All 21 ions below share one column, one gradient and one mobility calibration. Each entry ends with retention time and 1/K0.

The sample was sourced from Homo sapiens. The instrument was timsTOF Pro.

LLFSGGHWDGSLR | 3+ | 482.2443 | 60.3 min | 0.809
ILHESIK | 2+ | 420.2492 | 14.1 min | 0.802
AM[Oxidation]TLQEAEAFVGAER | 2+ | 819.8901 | 61.0 min | 1.058
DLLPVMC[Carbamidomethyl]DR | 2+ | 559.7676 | 60.9 min | 0.866
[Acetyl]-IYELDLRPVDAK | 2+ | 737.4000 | 93.3 min | 1.018
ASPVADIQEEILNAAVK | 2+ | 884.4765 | 87.2 min | 1.125
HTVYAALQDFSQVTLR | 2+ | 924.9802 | 71.6 min | 1.167
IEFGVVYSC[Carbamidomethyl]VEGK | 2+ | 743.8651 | 64.2 min | 1.020
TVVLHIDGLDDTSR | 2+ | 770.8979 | 54.9 min | 1.047
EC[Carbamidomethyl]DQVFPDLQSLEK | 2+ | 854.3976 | 72.7 min | 1.074
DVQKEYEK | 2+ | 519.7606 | 8.0 min | 0.860
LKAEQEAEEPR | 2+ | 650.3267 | 18.4 min | 0.971
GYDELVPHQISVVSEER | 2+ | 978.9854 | 61.3 min | 1.178
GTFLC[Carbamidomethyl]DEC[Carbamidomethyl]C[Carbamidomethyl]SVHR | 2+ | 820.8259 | 35.7 min | 1.040
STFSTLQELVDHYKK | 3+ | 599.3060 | 66.3 min | 0.845
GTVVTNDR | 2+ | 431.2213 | 5.8 min | 0.773
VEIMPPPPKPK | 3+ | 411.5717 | 36.4 min | 0.780
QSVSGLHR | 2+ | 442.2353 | 7.3 min | 0.791
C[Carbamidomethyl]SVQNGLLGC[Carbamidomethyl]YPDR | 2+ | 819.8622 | 51.4 min | 1.057
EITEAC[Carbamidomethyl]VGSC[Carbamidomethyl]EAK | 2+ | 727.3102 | 30.3 min | 0.976
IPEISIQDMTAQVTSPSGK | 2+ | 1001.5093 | 76.1 min | 1.174